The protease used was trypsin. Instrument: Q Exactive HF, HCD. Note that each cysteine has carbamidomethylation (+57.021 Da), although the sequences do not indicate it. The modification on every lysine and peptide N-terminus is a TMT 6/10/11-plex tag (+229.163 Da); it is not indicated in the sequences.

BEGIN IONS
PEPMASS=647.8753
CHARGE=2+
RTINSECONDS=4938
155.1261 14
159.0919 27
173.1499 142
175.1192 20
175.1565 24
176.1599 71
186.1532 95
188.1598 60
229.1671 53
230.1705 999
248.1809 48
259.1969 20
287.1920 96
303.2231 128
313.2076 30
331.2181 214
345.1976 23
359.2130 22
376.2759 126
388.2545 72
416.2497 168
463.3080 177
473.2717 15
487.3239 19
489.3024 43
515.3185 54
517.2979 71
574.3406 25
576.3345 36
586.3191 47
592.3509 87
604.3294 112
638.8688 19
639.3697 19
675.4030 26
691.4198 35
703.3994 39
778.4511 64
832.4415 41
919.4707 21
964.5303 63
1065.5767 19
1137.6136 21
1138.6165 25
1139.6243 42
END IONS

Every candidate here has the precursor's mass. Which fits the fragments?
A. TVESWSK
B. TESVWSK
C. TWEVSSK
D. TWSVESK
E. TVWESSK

The answer is TWSVESK, option D.

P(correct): 99%
Peak labels:
| m/z | ion |
|---|---|
| 159.09 | imm(W) |
| 230.17 | intact tag |
| 303.22 | a1 |
| 331.22 | b1 |
| 376.28 | y1 |
| 463.31 | y2 |
| 489.30 | a2 |
| 517.30 | b2 |
| 574.34 | y3-H2O |
| 576.33 | a3 |
| 586.32 | b3-H2O |
| 592.35 | y3 |
| 604.33 | b3 |
| 638.87 | precursor-H2O++ |
| 639.37 | precursor-H2O++ 13C |
| 675.40 | a4 |
| 691.42 | y4 |
| 703.40 | b4 |
| 778.45 | y5 |
| 832.44 | b5 |
| 919.47 | b6 |
| 964.53 | y6 |